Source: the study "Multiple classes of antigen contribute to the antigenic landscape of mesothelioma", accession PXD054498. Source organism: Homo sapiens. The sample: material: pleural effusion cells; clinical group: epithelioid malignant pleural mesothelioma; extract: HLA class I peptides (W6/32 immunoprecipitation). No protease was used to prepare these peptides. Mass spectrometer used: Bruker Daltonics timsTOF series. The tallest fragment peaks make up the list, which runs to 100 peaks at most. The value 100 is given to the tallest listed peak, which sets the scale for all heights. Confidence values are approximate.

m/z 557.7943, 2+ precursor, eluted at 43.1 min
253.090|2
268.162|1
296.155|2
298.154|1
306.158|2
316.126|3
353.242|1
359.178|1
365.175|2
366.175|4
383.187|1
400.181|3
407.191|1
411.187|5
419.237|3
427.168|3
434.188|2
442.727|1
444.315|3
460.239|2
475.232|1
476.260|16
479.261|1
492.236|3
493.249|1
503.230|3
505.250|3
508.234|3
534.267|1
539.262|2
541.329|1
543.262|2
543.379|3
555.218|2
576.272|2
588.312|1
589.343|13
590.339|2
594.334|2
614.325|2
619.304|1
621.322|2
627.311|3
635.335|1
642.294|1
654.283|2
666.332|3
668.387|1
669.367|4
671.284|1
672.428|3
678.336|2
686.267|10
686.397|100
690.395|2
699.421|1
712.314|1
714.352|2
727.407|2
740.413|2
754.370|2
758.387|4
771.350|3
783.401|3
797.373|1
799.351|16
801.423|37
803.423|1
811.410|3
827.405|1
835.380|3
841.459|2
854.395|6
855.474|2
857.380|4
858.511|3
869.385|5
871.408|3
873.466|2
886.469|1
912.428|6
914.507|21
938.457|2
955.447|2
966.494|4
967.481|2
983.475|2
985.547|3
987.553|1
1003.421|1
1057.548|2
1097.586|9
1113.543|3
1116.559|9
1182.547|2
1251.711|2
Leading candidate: EALDPLGIMR, probability 0.99
PTMs: none
Formula: C48H83N13O15S
Monoisotopic mass: 1113.5852 Da
Bonds covered: 8 of 9
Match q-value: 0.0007
Protein: HCLS1-binding protein 3 (HS1BP3, Q53T59)
Protein positions: 199-208
Observed mass: 1113.574 Da
Peak labels: PLG internal at 268.16, b3-H2O at 296.16, y2 at 306.16, DPLG internal at 383.19, b4-H2O at 411.19, y3 at 419.24, y4 at 476.26, b5-H2O at 508.23, y5 at 589.34, y5 M+1 at 590.34, b6-H2O at 621.32, y6-NH3 at 669.37, b7-H2O at 678.34, y6 at 686.40, y7-H2O at 783.40, y7 at 801.42, y8 at 914.51, y9 at 985.55